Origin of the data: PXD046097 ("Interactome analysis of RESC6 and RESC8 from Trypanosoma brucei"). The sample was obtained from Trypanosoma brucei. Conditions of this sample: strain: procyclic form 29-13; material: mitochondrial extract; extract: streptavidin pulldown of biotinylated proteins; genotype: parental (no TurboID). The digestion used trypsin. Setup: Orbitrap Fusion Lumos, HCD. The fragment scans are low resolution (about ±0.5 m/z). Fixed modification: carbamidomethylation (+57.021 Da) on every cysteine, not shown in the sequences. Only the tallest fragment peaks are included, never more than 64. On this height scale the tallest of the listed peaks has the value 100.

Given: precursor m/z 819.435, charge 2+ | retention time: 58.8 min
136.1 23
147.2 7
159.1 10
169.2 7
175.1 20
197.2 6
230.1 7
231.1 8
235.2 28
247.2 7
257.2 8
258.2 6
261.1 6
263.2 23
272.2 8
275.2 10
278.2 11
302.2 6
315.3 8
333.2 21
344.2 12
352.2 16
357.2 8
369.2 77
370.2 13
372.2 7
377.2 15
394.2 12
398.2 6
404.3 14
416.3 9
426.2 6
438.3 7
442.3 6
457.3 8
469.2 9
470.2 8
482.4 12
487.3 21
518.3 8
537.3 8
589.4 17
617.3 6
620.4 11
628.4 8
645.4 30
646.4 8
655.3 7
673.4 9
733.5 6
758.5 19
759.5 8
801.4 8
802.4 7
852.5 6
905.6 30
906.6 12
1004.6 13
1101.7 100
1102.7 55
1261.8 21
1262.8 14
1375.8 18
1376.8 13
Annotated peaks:
  175.1 y1
  272.2 y2
  369.2 y3
  482.4 y4
  645.4 y5
  758.5 y6
  905.6 y7
  1004.6 y8
  1101.7 y9
  1261.8 y10
  1375.8 y11
  263.2 b2
  377.2 b3
  537.3 b4
  733.5 b6
  352.2 y3-NH3
  628.4 y5-NH3
  617.3 b5-NH3
  235.2 a2
  852.5 a7
  136.1 Imm-Y
  370.2 y3 iso1
  646.4 y5 iso1
  759.5 y6 iso1
  906.6 y7 iso1
  1102.7 y9 iso1
  1262.8 y10 iso1
  1376.8 y11 iso1
Leading candidate: VYNCPVFIYIPPR (prob. 0.99)
Chemical formula: C79H116N18O18S | Monoisotopic mass: 1636.8436 Da | Protein match: Acetyl-CoA carboxylase, putative (Tb08.10K10.720, Q57YR7) | Taxon: Trypanosoma brucei